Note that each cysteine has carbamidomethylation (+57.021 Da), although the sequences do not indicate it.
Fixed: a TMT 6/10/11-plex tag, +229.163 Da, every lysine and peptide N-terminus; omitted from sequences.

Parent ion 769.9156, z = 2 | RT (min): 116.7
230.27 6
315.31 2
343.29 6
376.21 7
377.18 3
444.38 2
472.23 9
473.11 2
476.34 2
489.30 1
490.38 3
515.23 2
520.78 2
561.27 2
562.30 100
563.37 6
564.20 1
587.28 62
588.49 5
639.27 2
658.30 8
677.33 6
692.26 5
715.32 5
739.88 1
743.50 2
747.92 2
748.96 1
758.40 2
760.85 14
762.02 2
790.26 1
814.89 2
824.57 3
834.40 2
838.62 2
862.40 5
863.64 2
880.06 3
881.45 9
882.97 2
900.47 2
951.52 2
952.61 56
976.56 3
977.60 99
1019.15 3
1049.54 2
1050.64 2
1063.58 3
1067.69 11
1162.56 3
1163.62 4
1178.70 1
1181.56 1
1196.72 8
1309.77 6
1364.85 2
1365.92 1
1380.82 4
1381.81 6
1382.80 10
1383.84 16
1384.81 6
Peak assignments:
  376.21 y1
  562.30 y2
  677.33 y3
  881.45 y5
  952.61 y6
  1067.69 y7
  1196.72 y8
  343.29 b1
  472.23 b2
  587.28 b3
  658.30 b4
  715.32 b5
  862.40 b6
  977.60 b7
  1163.62 b8
  315.31 a1
  444.38 a2
  760.85 precursor-H2O++
  473.11 b2 isotope
  563.37 y2 isotope
Peptide candidates:
1) LEDAGFDWK [99%]
Modified residues: only the fixed ones
Formula: C66[13C]8H109N13[15N]2O20
Theoretical neutral mass: 1537.8182 Da
Matched intensity: 76%
Bonds covered: 8 of 8
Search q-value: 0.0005
Species: Paratrimastix pyriformis
Precursor neutral mass: 1537.817 Da

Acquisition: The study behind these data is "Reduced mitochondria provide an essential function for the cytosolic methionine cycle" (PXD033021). The material is from Paratrimastix pyriformis. Protein cleavage by trypsin. Fragmentation was carried out by CID, with Orbitrap Fusion as the instrument. Fragment m/z values are accurate only to about 0.5.